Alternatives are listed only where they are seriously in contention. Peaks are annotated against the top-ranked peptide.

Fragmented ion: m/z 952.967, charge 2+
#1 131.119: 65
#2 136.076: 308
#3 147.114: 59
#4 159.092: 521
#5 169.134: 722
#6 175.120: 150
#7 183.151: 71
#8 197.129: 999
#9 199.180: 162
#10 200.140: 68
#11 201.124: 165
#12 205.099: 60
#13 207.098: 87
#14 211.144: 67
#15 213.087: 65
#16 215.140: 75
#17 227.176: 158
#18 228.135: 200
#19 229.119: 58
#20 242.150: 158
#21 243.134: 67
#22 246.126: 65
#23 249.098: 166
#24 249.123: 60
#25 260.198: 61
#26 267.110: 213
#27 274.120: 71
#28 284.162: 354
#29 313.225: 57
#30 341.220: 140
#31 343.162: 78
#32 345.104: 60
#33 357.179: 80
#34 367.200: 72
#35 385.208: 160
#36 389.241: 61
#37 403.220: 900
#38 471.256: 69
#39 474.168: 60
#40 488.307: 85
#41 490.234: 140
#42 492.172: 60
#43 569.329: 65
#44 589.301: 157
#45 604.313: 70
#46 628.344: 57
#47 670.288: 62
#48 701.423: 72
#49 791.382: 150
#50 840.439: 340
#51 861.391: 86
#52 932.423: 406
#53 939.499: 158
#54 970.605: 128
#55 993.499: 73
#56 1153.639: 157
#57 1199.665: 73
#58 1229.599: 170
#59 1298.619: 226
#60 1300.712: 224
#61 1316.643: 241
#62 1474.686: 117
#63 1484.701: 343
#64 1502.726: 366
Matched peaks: y4 403.220; immonium W 159.092; b8 932.423; b13 1502.726; int PVS 284.162; b13-H2O 1484.701; immonium Y 136.076; b12 1316.643; b12-H2O 1298.619; b11 1229.599; y4-H2O 385.208; b2 242.150; y5 589.301; b14-H2O++ 791.382; y2 207.098; b7 861.391; b3 357.179
Match: LQDYGFHAPTVSWPVST
Conf.: near certain, 99%
Could also be: none
Theoretical neutral mass: 1903.9105 Da | Share of listed intensity explained: 43% | Bond coverage: 8 of 16 | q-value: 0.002 | Taxon: Nematostella vectensis

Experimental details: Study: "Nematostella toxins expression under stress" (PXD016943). The sample analysed here came from Nematostella vectensis. Three female polyps per tube frozen in liquid nitrogen, lysed in 8 M urea/400 mM ammonium bicarbonate, centrifuged, BCA assay; 10 µg protein analysed by LC-MS/MS on Q Exactive Plus, label-free quantification, technical triplicates. The sample: material: whole polyps (3 females pooled); strain: North Carolina population; treatment: control (20 °C, normal conditions). The digesting enzyme was trypsin. The experiment used HCD for fragmentation.